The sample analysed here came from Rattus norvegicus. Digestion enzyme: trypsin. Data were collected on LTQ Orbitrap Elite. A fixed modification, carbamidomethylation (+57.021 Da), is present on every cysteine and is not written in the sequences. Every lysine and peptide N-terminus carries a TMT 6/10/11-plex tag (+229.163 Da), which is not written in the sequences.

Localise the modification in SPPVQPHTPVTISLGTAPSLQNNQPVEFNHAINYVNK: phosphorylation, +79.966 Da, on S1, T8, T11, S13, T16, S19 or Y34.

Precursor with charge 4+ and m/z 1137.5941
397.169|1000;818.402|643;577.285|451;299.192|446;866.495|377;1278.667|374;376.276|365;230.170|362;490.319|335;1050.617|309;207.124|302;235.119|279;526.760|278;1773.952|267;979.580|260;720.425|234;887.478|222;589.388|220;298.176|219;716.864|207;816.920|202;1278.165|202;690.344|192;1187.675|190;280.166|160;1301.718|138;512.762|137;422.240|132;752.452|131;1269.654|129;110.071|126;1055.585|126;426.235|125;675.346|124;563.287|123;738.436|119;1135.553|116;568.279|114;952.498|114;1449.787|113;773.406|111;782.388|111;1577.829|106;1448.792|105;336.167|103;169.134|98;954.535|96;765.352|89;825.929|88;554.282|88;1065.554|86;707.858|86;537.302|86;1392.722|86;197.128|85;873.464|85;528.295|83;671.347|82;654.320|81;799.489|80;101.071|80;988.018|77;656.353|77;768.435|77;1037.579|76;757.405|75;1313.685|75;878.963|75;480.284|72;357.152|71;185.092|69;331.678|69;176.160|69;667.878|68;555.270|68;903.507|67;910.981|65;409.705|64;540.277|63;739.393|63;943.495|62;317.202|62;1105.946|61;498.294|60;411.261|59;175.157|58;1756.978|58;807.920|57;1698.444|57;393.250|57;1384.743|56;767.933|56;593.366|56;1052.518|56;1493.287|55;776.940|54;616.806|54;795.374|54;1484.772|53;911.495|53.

Looking at b1 at 397.169, b7++ at 526.760 and b5 at 818.402, the match is with S1, not with T8. There is a fit between b1 at 397.169, b8++ at 577.285 and b5 at 818.402 and S1, and none between b1 at 397.169, b8++ at 577.285 and b5 at 818.402 and T11. The evidence from b1 at 397.169, b8++ at 577.285 and b5 at 818.402 fits S1 and not S13. Modified at S1: S[+79.9663]PPVQPHTPVTISLGTAPSLQNNQPVEFNHAINYVNK.

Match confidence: 0.99
Peaks accounted for:
397.169 b1
818.402 b5
577.285 b8++
866.495 y5
1278.667 y20++ isotope
376.276 y1
230.170 cleaved tag
490.319 y2
1050.617 y7
207.124 PH-CO internal
235.119 PH internal
526.760 b7++
1773.952 y13
979.580 y6
720.425 b5-H3PO4
887.478 y13++
589.388 y3
298.176 TPV internal
716.864 b11-H2O++
816.920 b13-H2O++
1278.165 y20++
690.344 b4
1187.675 y8
280.166 TPV-H2O internal
1301.718 y9
422.240 PPVQ internal
752.452 y4
1269.654 y20-NH3++
110.071 immonium H
1055.585 b8-H3PO4
426.235 PSLQ internal
675.346 b10++
1135.553 b8-H2O
568.279 b8-H2O++
952.498 b16-H2O++
1449.787 y10 isotope
773.406 b12-H2O++
1577.829 y11
1448.792 y10
336.167 PHT internal
169.134 PV-CO internal
954.535 b7-H3PO4
825.929 b13++
1065.554 y16++
1392.722 y23++
197.128 PV internal
873.464 b14-H2O++
528.295 b8-H3PO4++
654.320 PSLQNN internal
101.071 immonium Q
988.018 b17-H2O++
656.353 PPVQPH internal
1313.685 y21++
878.963 y13-NH3++
357.152 QNN internal
185.092 PS internal
910.981 b15++
540.277 PSLQN internal
498.294 PVTIS internal
411.261 PVTI internal
1052.518 b7
776.940 b13-H3PO4++
616.806 b9-H2O++